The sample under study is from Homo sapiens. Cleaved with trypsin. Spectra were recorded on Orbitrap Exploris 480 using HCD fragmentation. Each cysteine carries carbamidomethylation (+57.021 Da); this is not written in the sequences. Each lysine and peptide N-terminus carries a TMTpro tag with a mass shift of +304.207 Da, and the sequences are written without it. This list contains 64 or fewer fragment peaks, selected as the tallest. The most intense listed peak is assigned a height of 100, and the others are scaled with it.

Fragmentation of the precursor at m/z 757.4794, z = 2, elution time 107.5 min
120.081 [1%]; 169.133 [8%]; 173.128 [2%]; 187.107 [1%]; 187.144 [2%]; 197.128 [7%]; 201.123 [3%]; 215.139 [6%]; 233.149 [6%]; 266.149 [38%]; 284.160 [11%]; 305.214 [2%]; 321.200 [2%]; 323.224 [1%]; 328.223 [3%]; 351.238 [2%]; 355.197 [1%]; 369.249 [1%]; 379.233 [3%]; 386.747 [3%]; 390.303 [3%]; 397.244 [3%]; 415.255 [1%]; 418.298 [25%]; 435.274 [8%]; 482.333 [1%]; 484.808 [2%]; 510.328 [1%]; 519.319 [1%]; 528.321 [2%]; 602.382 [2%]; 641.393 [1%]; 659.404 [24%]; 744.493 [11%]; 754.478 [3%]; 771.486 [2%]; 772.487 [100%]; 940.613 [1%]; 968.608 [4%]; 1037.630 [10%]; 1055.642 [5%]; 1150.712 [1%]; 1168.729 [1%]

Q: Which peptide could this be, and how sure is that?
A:
#1 LPSGLPVSLLTL, probability 99%

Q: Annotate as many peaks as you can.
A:
ion	m/z
y2+ +TL	233.149
b1+ +L	418.298
b3+ +PS	602.382
b4+ +G	659.404
b5+ +L	772.487
b7+ +PV	968.608
b8+ +S	1055.642
b9+ +L	1168.729
y2-H2O+	215.139
y3-H2O+	328.223
b4-H2O+	641.393
b5-H2O+	754.478
b8-H2O+	1037.630
b9-H2O+	1150.712
a1+	390.303
a5+	744.493
a7+	940.613
int(PV-CO)	169.133
int(SL-CO)	173.128
int(VS)	187.107
int(PV)	197.128
int(SL)	201.123
int(PVS-H2O)	266.149
int(PVS)	284.160
int(PSGL)	355.197
int(LPVS)	397.244
int(SLLT)	415.255
int(PVSLL)	510.328
cleaved tag	305.214